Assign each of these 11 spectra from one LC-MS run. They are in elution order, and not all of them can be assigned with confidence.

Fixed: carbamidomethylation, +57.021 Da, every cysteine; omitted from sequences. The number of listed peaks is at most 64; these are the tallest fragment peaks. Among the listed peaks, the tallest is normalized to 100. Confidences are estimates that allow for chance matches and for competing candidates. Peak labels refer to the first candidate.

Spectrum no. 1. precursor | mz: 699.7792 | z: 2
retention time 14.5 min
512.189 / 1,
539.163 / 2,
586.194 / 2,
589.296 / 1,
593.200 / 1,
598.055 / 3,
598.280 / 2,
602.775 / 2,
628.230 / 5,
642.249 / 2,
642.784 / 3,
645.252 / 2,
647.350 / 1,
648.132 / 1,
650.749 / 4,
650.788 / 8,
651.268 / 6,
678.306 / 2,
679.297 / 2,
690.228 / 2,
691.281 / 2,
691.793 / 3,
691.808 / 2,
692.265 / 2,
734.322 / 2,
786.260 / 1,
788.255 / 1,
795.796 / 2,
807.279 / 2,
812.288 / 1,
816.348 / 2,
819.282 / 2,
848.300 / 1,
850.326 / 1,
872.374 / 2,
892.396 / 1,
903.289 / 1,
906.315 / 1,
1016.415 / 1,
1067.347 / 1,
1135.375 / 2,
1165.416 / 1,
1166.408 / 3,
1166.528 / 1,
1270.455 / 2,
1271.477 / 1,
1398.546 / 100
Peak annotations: y10 = 1270.455, b6 = 788.255, b7 +D = 903.289, b9 +YV = 1165.416, precursor-H3PO4²⁺ = 650.788, precursor = 1398.546
Peptide call: KGY(ph)EDDDYVSK (probable, 85%)
Mods: phosphorylation on Y3
Chemical formula: C57H84N13O26P
Precursor error: +3.6 ppm
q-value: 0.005
Species: Homo sapiens

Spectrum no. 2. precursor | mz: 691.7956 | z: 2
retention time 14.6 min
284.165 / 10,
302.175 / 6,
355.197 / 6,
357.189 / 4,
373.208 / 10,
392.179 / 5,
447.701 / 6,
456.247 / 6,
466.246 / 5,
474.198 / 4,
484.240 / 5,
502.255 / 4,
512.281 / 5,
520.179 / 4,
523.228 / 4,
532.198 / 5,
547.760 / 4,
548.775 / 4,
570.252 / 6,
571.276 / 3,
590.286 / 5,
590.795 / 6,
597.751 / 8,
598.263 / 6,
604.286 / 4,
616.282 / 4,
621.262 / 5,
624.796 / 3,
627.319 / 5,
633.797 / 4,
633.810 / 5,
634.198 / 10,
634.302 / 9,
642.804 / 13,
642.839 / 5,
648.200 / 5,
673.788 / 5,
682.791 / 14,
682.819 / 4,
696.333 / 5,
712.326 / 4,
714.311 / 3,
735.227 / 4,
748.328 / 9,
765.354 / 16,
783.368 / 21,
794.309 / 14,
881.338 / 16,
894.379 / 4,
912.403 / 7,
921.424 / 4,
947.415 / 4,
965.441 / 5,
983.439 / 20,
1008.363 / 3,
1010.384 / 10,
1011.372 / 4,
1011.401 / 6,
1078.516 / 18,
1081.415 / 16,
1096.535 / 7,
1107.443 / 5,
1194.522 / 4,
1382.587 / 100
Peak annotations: y4 = 512.281, y5 +D = 627.319, y6 +S(ph) = 794.309, y7 +S = 881.338, y8 +E = 1010.384, y9 +A = 1081.415, y10 +L = 1194.522, y10²⁺ = 597.751, b3 +STL = 302.175, b4 +A = 373.208, b5 +E = 502.255, b9 = 1008.363, b10 +V = 1107.443, y6-H3PO4 = 696.333, y7-H3PO4 = 783.368, y7-H3PO4²⁺ = 392.179, y8-H3PO4 = 912.403, y9-H3PO4 = 983.439, y9-H2O²⁺ = 532.198, y10-H3PO4 = 1096.535, y10-H3PO4²⁺ = 548.775, b3-H2O = 284.165, b4-H2O = 355.197, b5-H2O = 484.240, b6-H2O = 571.276, precursor-H3PO4²⁺ = 642.804, precursor-H2O²⁺ = 682.791, precursor = 1382.587
Peptide call: STLAESS(ph)DHVEK (probable, 95%)
Mods: phosphorylation on S7
Chemical formula: C53H88N15O26P
Precursor error: +0.3 ppm
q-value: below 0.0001
Species: Homo sapiens

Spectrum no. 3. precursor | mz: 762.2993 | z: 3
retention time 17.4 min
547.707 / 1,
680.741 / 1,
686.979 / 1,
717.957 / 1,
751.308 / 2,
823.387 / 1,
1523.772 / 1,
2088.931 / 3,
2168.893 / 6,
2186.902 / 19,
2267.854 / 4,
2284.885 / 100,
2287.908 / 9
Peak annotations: b10-H3PO4²⁺ = 547.707, b12-H2O²⁺ = 680.741, precursor = 2284.885
Peptide call: NS(ph)SRDS(ph)GRGDSVSDSGSDALR (unlikely, 10%) / NSS(ph)RDS(ph)GRGDSVSDSGSDALR (unlikely, 10%) / NS(ph)S(ph)RDSGRGDSVSDSGSDALR (unlikely, 10%)

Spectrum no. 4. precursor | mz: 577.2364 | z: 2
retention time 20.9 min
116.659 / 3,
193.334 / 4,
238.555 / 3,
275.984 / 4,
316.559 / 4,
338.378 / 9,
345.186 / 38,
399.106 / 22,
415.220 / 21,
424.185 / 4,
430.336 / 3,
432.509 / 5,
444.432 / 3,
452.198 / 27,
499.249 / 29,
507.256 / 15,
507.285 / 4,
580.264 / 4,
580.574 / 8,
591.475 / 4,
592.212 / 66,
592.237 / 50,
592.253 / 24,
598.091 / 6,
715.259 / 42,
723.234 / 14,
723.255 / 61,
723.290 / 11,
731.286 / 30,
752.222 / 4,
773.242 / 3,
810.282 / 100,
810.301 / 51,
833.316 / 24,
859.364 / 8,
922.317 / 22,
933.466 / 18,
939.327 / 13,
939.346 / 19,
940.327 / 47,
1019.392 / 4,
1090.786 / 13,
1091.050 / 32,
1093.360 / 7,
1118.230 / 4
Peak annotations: y4 = 592.212, y5 +M = 723.255, y6 +S = 810.282, y7 +E = 939.327, y7-NH3 = 922.317
Peptide call: TLESMSSY(ph)R (probable, 90%)
Mods: phosphorylation on Y8
Chemical formula: C44H73N12O20PS
Precursor error: +5.2 ppm
Species: Homo sapiens

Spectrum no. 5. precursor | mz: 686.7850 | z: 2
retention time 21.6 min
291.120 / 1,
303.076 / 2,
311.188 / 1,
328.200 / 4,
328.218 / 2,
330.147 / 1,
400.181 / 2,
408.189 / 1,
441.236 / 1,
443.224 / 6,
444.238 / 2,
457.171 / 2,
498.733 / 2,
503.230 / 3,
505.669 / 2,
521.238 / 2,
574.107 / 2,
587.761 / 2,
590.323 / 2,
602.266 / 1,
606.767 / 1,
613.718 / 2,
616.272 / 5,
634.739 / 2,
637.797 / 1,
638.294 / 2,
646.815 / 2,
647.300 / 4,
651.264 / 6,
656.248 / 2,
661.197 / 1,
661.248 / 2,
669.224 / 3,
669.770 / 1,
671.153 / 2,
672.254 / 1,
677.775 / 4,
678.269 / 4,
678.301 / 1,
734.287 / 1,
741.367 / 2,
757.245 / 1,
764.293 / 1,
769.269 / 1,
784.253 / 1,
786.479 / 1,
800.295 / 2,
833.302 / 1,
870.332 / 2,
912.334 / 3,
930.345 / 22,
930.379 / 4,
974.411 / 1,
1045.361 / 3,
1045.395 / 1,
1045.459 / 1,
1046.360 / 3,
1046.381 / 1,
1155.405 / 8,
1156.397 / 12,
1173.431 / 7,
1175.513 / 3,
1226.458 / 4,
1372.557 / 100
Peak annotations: y3 +Y(ph)LK = 503.230, y5 +SY(ph) = 833.302, y6 +P = 930.345, y7 +D = 1045.361, y8 +Q = 1173.431, y9²⁺ +K = 651.264, b3 +AKQ = 328.200, b4 +D = 443.224, b7 +PSY(ph) = 870.332, b9 +Y(ph)L = 1226.458, b9²⁺ = 613.718, y6-H2O = 912.334, y8-H2O = 1155.405, y8-NH3 = 1156.397, precursor-H3PO4²⁺ = 637.797, precursor-H2O²⁺ = 677.775, precursor-NH3²⁺ = 678.269, precursor = 1372.557, internal PSY(ph)Y(ph) = 671.153, precursor-H3PO4²⁺ isotope = 638.294, y7 isotope = 1046.360
Peptide call: AKQDPSY(ph)Y(ph)LK (confident, 99%)
Mods: phosphorylation on Y7 and phosphorylation on Y8
Chemical formula: C56H87N13O23P2
Precursor error: +3.0 ppm
Species: Homo sapiens

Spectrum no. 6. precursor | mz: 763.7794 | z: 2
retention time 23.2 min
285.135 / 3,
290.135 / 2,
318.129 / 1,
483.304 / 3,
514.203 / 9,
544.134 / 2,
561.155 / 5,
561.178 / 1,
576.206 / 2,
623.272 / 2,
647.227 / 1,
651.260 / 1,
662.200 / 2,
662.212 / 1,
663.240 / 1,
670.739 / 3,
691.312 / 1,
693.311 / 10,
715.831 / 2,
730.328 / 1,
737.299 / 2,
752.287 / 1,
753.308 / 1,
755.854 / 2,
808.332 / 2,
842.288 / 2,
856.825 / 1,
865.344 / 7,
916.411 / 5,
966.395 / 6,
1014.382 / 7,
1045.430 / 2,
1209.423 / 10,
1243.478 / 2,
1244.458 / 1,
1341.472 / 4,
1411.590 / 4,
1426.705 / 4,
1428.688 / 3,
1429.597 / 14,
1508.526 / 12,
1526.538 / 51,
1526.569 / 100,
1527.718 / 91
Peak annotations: y7 = 808.332, y8 +G = 865.344, y9 +T = 966.395, y10 +Y(ph) = 1209.423, y11²⁺ +M = 670.739, b2 +WM = 318.129, b3 +Y(ph) = 561.155, b4 +T = 662.200, y11-NH3²⁺ = 662.212, a2 = 290.135, precursor = 1526.538
Peptide call: WMY(ph)TGGEDCTAR (probable, 90%)
Mods: phosphorylation on Y3
Chemical formula: C60H88N17O24PS2
Precursor error: +4.9 ppm
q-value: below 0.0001
Species: Homo sapiens

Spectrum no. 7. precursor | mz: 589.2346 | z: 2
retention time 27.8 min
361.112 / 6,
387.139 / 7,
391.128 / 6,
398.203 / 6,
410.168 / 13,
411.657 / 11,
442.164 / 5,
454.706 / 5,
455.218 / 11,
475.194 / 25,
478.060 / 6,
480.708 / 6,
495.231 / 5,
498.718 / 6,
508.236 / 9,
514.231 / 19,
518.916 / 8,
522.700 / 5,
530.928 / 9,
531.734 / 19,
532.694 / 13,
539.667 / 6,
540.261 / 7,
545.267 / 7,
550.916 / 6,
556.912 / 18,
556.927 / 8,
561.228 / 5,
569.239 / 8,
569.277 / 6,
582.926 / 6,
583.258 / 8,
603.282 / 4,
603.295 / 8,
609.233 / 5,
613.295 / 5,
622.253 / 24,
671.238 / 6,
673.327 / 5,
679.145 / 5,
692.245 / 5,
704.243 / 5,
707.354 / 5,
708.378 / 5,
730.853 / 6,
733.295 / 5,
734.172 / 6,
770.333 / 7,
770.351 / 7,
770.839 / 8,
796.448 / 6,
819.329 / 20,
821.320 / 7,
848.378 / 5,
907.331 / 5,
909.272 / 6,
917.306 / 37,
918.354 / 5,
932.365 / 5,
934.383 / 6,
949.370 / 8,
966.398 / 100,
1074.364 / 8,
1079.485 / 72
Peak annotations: y5 = 622.253, y7 +S(ph)Q = 917.306, y8²⁺ +F = 532.694, b5 = 671.238, y6-NH3 = 733.295, y7-H3PO4 = 819.329, y7-H3PO4²⁺ = 410.168, y8-H3PO4 = 966.398
Peptide call: LFS(ph)QDECAK (confident, 99%)
Mods: phosphorylation on S3
Chemical formula: C46H73N12O20PS
Precursor error: +2.0 ppm
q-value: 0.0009
Species: Homo sapiens

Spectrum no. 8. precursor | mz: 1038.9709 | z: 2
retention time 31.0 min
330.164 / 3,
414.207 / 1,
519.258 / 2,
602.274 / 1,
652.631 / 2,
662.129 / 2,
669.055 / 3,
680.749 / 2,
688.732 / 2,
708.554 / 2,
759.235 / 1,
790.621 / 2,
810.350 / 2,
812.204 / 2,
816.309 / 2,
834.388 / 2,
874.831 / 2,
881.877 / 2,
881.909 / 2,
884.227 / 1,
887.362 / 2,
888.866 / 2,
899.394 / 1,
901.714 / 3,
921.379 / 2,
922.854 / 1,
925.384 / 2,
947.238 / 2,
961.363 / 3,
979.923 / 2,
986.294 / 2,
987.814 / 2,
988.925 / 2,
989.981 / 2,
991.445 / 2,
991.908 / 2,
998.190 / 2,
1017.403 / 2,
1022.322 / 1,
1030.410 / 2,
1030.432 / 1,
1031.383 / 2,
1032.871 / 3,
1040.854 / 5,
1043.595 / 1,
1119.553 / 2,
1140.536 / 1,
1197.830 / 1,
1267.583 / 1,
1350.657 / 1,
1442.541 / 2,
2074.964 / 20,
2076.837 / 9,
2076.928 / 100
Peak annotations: y6 = 816.309, y10 = 1267.583, b7 = 810.350, b8-NH3 = 921.379, precursor-H3PO4²⁺ = 989.981, precursor = 2076.928
Peptide call: LSDTTEYQPILSSYS(ph)HR (unlikely, 15%) / LSDTTEYQPILS(ph)SYSHR (unlikely, 15%) / LSDTTEYQPILSS(ph)YSHR (unlikely, 15%) / LSDTTEYQPILSSY(ph)SHR (unlikely, 15%)

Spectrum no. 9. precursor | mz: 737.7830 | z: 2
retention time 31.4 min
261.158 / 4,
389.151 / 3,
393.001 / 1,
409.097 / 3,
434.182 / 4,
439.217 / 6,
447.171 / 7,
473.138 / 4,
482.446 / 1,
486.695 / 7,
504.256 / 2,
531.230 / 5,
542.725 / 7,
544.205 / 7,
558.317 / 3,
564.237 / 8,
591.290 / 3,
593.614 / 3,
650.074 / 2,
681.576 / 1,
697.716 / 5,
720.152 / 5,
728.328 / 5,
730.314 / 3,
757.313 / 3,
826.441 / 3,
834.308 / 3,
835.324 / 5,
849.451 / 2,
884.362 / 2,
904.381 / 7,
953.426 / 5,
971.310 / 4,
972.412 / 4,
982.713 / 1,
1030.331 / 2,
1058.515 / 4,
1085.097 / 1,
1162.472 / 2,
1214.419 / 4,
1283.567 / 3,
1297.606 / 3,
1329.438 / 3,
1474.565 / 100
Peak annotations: y2 +NK = 261.158, y4 +GW = 504.256, y5 +S = 591.290, y6 +Y(ph) = 834.308, y8²⁺ +IH = 542.725, b6 = 971.310, b8 +GW = 1214.419, precursor = 1474.565
Peptide call: Y(ph)FIHY(ph)SGWNK (probable, 90%)
Mods: phosphorylation on Y1 and phosphorylation on Y5
Chemical formula: C65H85N15O21P2
Precursor error: -0.4 ppm
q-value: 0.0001
Species: Homo sapiens

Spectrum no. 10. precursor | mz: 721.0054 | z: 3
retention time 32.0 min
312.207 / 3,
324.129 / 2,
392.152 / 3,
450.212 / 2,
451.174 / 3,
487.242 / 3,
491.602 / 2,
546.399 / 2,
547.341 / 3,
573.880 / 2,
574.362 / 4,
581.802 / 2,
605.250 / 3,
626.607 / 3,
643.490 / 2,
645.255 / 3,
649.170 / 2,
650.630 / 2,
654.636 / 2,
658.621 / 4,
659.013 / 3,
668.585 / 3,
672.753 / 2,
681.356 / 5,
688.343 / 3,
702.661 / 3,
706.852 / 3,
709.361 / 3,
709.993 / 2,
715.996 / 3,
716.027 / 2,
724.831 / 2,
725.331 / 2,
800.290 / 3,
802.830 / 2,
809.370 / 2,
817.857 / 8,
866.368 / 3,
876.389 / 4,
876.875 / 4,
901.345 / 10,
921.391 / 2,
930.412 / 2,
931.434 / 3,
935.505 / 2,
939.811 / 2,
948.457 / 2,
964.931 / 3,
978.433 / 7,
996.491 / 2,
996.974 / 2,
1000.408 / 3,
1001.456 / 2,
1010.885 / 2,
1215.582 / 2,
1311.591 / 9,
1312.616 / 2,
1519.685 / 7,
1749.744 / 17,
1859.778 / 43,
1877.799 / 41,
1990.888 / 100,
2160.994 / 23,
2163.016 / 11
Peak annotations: y6 = 800.290, y7 +T = 901.345, y7²⁺ = 451.174, y8 +V = 1000.408, y11 +PTL = 1311.591, y12²⁺ +H = 724.831, y13 +A = 1519.685, y14²⁺ +D = 817.857, y15 +D = 1749.744, y16 +Q = 1877.799, y16³⁺ = 626.607, y17 +L = 1990.888, b13²⁺ = 681.356, y15-H2O²⁺ = 866.368, y16-H2O = 1859.778, y16-H2O²⁺ = 930.412, precursor-H3PO4³⁺ = 688.343, precursor = 2160.994, internal DAH = 324.129, y12²⁺ isotope = 725.331
Peptide call: GLLQDDAHPTLVTY(ph)ADHSK (confident, 99%)
Mods: phosphorylation on Y14
Chemical formula: C91H142N25O34P
Precursor error: +2.5 ppm
Species: Homo sapiens

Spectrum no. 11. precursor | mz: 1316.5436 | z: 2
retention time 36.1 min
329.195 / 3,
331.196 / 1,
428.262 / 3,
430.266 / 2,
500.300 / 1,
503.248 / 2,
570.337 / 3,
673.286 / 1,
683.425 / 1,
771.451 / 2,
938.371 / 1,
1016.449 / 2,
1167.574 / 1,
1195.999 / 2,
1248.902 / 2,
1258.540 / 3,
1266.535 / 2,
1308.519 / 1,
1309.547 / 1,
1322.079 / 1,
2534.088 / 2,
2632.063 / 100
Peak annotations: y3 +PGR = 329.195, y4 +V = 428.262, y6 +AA = 570.337, y7 +I = 683.425, y19-H3PO4²⁺ = 1016.449, b6-H2O = 673.286, precursor = 2632.063
Peptide call: IMEETSGMEEEEEEES(ph)IAAVPGR (unlikely, 30%) / IMEETS(ph)GMEEEEEEESIAAVPGR (unlikely, 20%) / IMEET(ph)SGMEEEEEEESIAAVPGR (unlikely, 5%)

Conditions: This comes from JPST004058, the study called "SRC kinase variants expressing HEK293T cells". Source species: Homo sapiens. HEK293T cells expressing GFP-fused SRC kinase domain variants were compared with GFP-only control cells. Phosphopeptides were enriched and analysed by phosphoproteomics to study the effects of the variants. Experimental condition: strain: HEK293T; material: cell lysate; extract: TiO2 phosphopeptide enrichment. Protease used: trypsin.